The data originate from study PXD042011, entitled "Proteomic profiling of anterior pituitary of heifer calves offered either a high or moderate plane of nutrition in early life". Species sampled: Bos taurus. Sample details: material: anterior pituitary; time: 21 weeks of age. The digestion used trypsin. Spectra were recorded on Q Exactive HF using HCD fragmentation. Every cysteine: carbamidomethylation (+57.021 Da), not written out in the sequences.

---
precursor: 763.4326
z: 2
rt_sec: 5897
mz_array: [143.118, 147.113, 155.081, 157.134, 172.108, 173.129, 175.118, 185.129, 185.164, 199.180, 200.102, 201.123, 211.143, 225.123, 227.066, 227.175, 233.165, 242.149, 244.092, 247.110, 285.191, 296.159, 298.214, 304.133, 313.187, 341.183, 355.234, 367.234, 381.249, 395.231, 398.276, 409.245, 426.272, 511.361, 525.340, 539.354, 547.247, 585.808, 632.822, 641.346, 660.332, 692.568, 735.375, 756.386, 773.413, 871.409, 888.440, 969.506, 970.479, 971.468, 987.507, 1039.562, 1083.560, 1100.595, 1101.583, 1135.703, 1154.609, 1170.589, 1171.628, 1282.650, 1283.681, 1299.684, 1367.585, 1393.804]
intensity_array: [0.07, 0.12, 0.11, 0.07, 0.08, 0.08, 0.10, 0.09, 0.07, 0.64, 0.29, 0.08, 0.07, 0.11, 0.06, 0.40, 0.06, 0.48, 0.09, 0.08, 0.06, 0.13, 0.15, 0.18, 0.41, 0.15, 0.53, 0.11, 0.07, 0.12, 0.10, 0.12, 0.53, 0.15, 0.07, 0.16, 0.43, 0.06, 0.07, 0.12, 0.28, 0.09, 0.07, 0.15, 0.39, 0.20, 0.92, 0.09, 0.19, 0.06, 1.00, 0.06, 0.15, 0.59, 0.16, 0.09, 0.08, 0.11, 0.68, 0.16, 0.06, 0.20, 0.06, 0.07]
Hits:
1. LLQALVDLLREEN, 0.99
Error: -0.3 ppm
Matched intensity: 77%
Backbone bonds with an ion: 9 of 12
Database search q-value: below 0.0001
Protein's organism: Bos taurus
Observed mass: 1524.851 Da
Order not shown by the fragments: R10-E12
Interpreted peaks:
157.134	int(AL-CO)
172.108	int(QA-CO)
185.129	int(AL)
199.180	a2
200.102	int(QA)
227.175	b2
242.149	int(LQ)
244.092	y2-H2O
313.187	int(LQA)
355.234	b3
398.276	a4
409.245	b4-NH3
426.272	b4
511.361	a5
539.354	b5
547.247	y4
641.346	y11-H2O++
660.332	y5
756.386	y6-NH3
773.413	y6
871.409	y7-NH3
888.440	y7
969.506	y8-H2O
970.479	y8-NH3
987.507	y8
1083.560	y9-NH3
1100.595	y9
1154.609	y10-NH3
1171.628	y10
1282.650	y11-NH3
1299.684	y11
1393.804	b12